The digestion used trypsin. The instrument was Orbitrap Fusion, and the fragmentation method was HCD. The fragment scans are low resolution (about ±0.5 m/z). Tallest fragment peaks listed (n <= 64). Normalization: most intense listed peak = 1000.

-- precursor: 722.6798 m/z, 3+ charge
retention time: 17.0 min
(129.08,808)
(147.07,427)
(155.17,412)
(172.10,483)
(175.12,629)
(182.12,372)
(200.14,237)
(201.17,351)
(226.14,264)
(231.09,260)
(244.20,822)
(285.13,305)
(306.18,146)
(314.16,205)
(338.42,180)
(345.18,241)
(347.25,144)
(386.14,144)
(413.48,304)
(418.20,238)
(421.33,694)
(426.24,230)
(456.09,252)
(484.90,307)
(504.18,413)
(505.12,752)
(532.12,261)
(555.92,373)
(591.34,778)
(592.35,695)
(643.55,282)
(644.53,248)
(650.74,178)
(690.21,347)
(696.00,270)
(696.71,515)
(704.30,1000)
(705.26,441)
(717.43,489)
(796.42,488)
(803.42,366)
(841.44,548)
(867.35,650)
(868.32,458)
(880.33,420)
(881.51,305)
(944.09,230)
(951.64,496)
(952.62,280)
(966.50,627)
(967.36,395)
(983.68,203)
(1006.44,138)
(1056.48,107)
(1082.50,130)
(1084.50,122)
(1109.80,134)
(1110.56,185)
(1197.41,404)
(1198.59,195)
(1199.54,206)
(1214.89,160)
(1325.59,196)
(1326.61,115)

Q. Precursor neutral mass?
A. It comes to 2165.018 Da, via (m/z − 1.00728) × 3.

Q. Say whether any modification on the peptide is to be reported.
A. No, none.

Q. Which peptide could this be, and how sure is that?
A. YRGMGSLDAMDKHLSSQNR, probability 99%

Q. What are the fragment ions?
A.
mz,ion
175.12,y_1
504.18,y_4
591.34,y_5
704.30,y_6
841.44,y_7
421.33,y_7++
1084.50,y_9
880.33,b_8
1082.50,b_10
1197.41,b_11
1325.59,b_12
705.26,y_6 isotope
881.51,b_8 isotope
1198.59,b_11 isotope
1326.61,b_12 isotope

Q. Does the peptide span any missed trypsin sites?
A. 2, located after R2 and K12.

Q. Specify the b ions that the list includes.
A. b8, b10, b11 and b12.

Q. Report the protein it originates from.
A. Inosine-5'-monophosphate dehydrogenase 2 (IMPDH2, P12268), residues 411 to 429.

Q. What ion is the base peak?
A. The ion y_6 gives the peak at m/z 704.30; it corresponds to the last 6 residues (LSSQNR), charge 1+.